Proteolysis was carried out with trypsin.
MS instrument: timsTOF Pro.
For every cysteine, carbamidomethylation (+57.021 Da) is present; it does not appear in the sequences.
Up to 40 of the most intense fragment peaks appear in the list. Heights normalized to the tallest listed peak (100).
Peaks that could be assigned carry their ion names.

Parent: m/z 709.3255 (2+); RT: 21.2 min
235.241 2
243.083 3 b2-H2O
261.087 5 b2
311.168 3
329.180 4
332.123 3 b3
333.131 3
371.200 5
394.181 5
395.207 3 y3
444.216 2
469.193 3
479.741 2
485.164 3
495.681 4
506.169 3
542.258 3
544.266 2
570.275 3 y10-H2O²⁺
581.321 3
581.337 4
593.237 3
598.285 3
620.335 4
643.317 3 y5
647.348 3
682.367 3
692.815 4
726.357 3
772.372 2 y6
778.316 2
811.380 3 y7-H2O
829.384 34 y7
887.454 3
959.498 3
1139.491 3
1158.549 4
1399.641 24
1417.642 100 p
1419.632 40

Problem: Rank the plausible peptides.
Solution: EMAEKGETFYGR
Conf.: near certain
Runners-up: none

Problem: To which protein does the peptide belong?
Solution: Multifunctional fatty acid oxidation complex subunit alpha FadJ (CCNA_00074, A0A0H3C4F3), residues 713 to 724.